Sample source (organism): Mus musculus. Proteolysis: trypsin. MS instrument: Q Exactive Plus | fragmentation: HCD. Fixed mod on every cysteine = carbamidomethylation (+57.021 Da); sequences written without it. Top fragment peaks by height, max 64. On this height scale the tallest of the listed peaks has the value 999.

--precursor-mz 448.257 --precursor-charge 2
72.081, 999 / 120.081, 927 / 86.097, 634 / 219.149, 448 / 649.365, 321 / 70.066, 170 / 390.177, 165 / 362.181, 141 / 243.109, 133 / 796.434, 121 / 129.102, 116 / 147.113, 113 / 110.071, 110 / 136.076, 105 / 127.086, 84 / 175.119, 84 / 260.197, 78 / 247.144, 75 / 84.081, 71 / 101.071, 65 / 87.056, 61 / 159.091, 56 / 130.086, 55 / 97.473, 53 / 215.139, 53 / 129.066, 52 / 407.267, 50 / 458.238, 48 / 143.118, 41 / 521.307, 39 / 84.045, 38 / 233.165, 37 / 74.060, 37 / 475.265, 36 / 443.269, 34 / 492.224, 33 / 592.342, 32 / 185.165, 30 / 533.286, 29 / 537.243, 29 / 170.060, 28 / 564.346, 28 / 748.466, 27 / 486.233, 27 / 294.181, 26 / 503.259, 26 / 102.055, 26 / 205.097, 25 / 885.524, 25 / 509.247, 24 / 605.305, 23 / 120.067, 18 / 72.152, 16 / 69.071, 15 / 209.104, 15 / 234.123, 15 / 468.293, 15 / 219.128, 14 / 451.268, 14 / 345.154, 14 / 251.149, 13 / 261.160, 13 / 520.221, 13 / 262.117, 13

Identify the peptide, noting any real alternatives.
VFGANFIK
How sure: 99%

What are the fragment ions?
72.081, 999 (imm(V)) / 120.081, 927 (imm(F)) / 86.097, 634 (imm(L/I)) / 219.149, 448 (a2) / 649.365, 321 (y6) / 70.066, 170 (unknown) / 390.177, 165 (int(FGAN)) / 362.181, 141 (unknown) / 243.109, 133 (int(GAN)) / 796.434, 121 (y7) / 129.102, 116 (y1-H2O) / 147.113, 113 (y1) / 110.071, 110 (unknown) / 136.076, 105 (unknown) / 127.086, 84 (unknown) / 175.119, 84 (unknown) / 260.197, 78 (y2) / 247.144, 75 (b2) / 84.081, 71 (imm(K-NH3)) / 101.071, 65 (int(GA-CO)) / 87.056, 61 (imm(N)) / 159.091, 56 (unknown) / 130.086, 55 (y1-NH3) / 97.473, 53 (unknown) / 215.139, 53 (unknown) / 129.066, 52 (int(GA)) / 407.267, 50 (y3) / 458.238, 48 (unknown) / 143.118, 41 (unknown) / 521.307, 39 (y4) / 84.045, 38 (unknown) / 233.165, 37 (unknown) / 74.060, 37 (unknown) / 475.265, 36 (unknown) / 443.269, 34 (unknown) / 492.224, 33 (unknown) / 592.342, 32 (y5) / 185.165, 30 (unknown) / 533.286, 29 (unknown) / 537.243, 29 (unknown) / 170.060, 28 (unknown) / 564.346, 28 (unknown) / 748.466, 27 (unknown) / 486.233, 27 (unknown) / 294.181, 26 (unknown) / 503.259, 26 (unknown) / 102.055, 26 (unknown) / 205.097, 25 (int(FG)) / 885.524, 25 (unknown) / 509.247, 24 (unknown) / 605.305, 23 (unknown) / 120.067, 18 (unknown) / 72.152, 16 (unknown) / 69.071, 15 (unknown) / 209.104, 15 (unknown) / 234.123, 15 (int(NF-CO)) / 468.293, 15 (unknown) / 219.128, 14 (unknown) / 451.268, 14 (unknown) / 345.154, 14 (unknown) / 251.149, 13 (unknown) / 261.160, 13 (y4^2+) / 520.221, 13 (unknown) / 262.117, 13 (int(NF))

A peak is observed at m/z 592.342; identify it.
Peak m/z 592.342 -> y5: the last 5 residues (ANFIK), charge 1+.